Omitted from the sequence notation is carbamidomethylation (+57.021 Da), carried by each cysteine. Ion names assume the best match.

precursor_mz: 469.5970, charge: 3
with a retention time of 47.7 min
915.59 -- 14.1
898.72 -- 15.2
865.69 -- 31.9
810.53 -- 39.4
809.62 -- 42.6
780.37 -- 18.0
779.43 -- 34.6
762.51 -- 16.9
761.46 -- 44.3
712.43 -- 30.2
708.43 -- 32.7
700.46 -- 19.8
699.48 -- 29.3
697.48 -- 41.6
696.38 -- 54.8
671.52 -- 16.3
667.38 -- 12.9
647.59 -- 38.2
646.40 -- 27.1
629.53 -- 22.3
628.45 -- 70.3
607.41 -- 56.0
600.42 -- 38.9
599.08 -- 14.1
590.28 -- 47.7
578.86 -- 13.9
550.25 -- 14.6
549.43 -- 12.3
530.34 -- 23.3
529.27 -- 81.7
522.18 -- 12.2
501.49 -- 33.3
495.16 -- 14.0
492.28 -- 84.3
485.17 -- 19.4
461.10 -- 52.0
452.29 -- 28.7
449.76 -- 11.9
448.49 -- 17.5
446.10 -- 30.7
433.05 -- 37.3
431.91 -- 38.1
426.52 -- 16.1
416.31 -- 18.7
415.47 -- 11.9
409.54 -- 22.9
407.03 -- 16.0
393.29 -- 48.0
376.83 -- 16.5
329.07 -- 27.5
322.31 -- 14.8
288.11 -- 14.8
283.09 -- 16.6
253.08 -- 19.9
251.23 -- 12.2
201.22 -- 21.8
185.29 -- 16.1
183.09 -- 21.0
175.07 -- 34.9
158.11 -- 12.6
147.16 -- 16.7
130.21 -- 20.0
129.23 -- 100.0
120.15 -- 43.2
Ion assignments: 175.07 -> y1 | 393.29 -> y3 | 492.28 -> y4 | 607.41 -> y5 | 708.43 -> y6 | 779.43 -> y7 | 416.31 -> b4 | 529.27 -> b5 | 628.45 -> b6 | 699.48 -> b7 | 915.59 -> b9 | 158.11 -> y1-NH3 or b3 2+ | 120.15 -> immonium F | 530.34 -> b5 isotope | 629.53 -> b6 isotope | 780.37 -> y7 isotope
Suggested sequence: SRATLVATDVFAR
Probability correct: 99%
Formula: C61H103N19O19
Error: +1.0 ppm
Share of listed intensity explained: 33%
Neutral mass: 1405.769 Da
Order taken from the database: S1-T4, F11-A12

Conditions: The analysed material came from Methylorubrum extorquens PA1. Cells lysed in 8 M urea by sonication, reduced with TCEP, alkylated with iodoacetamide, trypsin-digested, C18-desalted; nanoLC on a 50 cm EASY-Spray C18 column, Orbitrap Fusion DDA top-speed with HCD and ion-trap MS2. Conditions of this sample: strain: PA1; material: bacterial cells. Proteins were cut into peptides with trypsin. Mass spectrometer: Orbitrap Fusion. Fragmentation method: HCD. MS2 resolution: low (0.5 m/z tolerance).